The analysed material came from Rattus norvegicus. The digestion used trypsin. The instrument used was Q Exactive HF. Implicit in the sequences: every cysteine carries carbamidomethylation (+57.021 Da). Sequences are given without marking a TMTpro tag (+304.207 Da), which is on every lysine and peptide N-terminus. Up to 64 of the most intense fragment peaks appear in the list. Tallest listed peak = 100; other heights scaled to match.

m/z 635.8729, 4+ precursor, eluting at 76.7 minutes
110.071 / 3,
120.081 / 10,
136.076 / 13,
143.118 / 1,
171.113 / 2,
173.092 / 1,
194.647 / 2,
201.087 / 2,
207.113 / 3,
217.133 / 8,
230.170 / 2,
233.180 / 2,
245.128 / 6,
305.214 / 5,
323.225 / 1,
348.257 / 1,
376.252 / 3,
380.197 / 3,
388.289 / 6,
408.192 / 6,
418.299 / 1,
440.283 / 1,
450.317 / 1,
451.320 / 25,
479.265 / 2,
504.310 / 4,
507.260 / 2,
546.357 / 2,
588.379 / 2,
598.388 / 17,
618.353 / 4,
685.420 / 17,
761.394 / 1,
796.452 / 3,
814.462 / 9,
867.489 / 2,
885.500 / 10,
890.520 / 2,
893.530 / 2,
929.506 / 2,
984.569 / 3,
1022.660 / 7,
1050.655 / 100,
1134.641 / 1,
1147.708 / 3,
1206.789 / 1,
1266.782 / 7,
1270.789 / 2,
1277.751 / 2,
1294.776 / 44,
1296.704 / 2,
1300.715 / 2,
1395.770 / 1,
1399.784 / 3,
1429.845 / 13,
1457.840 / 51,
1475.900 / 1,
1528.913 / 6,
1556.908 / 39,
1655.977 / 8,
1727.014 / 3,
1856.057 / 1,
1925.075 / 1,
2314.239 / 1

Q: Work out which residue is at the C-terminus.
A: Lysine (K).

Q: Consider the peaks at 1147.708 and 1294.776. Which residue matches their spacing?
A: Measured gap 147.068 versus residue mass 147.068: a match to phenylalanine (F).

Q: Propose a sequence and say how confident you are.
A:
* AQNKPFYVVAESFK (0.99)

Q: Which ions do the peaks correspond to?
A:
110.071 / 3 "n/a",
120.081 / 10 "immonium F",
136.076 / 13 "immonium Y",
143.118 / 1 "internal-VA-CO",
171.113 / 2 "internal-VA",
173.092 / 1 "internal-AE-CO",
194.647 / 2 "n/a",
201.087 / 2 "internal-AE",
207.113 / 3 "n/a",
217.133 / 8 "internal-PF-CO",
230.170 / 2 "n/a",
233.180 / 2 "n/a",
245.128 / 6 "internal-PF",
305.214 / 5 "tag ion",
323.225 / 1 "n/a",
348.257 / 1 "a1",
376.252 / 3 "b1",
380.197 / 3 "n/a",
388.289 / 6 "n/a",
408.192 / 6 "internal-PFY",
418.299 / 1 "n/a",
440.283 / 1 "n/a",
450.317 / 1 "n/a",
451.320 / 25 "y1",
479.265 / 2 "n/a",
504.310 / 4 "b2",
507.260 / 2 "internal-PFYV",
546.357 / 2 "n/a",
588.379 / 2 "n/a",
598.388 / 17 "y2",
618.353 / 4 "b3",
685.420 / 17 "y3",
761.394 / 1 "n/a",
796.452 / 3 "y4-H2O",
814.462 / 9 "y4",
867.489 / 2 "y5-H2O",
885.500 / 10 "y5",
890.520 / 2 "n/a",
893.530 / 2 "n/a",
929.506 / 2 "n/a",
984.569 / 3 "y6",
1022.660 / 7 "a4",
1050.655 / 100 "b4",
1134.641 / 1 "n/a",
1147.708 / 3 "b5",
1206.789 / 1 "n/a",
1266.782 / 7 "a6",
1270.789 / 2 "n/a",
1277.751 / 2 "b6-NH3",
1294.776 / 44 "b6",
1296.704 / 2 "n/a",
1300.715 / 2 "n/a",
1395.770 / 1 "n/a",
1399.784 / 3 "n/a",
1429.845 / 13 "a7",
1457.840 / 51 "b7",
1475.900 / 1 "n/a",
1528.913 / 6 "a8",
1556.908 / 39 "b8",
1655.977 / 8 "b9",
1727.014 / 3 "b10",
1856.057 / 1 "b11",
1925.075 / 1 "b12-H2O",
2314.239 / 1 "n/a"

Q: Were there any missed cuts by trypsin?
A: No missed cleavages.

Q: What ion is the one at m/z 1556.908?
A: m/z 1556.908: b8, the first 8 residues (AQNKPFYV), charge 1+.